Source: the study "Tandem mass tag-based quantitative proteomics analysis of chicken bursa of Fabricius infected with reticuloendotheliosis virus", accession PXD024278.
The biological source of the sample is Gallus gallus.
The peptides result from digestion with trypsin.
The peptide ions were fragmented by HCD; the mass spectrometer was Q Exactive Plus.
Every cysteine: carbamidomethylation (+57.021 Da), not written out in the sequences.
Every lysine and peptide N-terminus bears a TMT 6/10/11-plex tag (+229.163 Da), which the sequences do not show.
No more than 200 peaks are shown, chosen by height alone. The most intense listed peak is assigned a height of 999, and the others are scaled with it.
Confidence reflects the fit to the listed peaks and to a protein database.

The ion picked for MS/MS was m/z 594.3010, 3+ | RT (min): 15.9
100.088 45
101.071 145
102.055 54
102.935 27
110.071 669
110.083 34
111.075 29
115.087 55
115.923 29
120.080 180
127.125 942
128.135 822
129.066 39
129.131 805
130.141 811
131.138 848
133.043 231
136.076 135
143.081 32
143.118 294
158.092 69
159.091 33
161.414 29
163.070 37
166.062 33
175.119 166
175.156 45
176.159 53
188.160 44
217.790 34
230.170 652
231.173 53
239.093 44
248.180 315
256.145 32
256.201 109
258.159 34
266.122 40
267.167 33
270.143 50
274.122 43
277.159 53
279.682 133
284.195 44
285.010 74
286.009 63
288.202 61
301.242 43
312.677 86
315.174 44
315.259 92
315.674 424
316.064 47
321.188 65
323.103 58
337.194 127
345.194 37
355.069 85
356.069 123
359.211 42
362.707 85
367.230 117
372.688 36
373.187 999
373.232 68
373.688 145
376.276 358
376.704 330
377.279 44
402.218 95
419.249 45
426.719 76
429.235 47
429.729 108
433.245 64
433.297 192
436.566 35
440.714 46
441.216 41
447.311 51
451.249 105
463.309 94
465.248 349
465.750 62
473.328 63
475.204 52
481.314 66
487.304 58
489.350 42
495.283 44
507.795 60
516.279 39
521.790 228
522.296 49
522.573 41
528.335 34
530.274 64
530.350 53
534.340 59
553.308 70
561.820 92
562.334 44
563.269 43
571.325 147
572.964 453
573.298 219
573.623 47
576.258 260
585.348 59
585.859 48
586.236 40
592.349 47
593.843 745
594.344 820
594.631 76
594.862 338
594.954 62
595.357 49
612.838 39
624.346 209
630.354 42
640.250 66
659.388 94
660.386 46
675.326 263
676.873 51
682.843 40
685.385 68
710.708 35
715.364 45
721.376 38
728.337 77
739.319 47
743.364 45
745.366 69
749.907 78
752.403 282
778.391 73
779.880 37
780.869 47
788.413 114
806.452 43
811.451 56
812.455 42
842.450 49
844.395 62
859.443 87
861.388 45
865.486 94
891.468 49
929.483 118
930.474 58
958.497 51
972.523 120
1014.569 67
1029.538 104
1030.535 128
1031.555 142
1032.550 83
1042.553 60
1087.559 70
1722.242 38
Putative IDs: {"REDDIAIVTCGM[Oxidation]R": "99%"}
Molecular formula: C69[13C]4H126N21[15N]O25S2 | Explained intensity: 46% | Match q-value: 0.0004 | Protein: Xanthine dehydrogenase/oxidase (XDH, P47990) | Neutral mass: 1779.881 Da | Order not shown by the fragments: R1-E2, T9-M12
Peaks accounted for: 175.119 y1, 640.250 y5, 739.319 y6, 258.159 b2++, 315.674 b3++, 745.366 b4, 373.187 b4++, 429.729 b5++, 929.483 b6, 465.248 b6++, 521.790 b7++, 571.325 b8++, 158.092 y1-NH3, 475.204 y4-CH4SO, 576.258 y5-CH4SO, 675.326 y6-CH4SO, 859.443 y8-CH4SO, 972.523 y9-CH4SO, 1087.559 y10-CH4SO, 728.337 b4-NH3, 612.838 b9-H2O++, 572.964 parent-CH4SO+++, 284.195 internal AIV, 102.055 E immonium, 133.043 C(cam) immonium, 230.170 cleaved tag, 127.125 reporter, 128.135 reporter, 129.131 reporter, 130.141 reporter, 131.138 reporter, 231.173 cleaved tag iso1, 373.688 b4++ iso1, 465.750 b6++ iso1, 522.296 b7++ iso1, 573.298 parent-CH4SO+++ iso1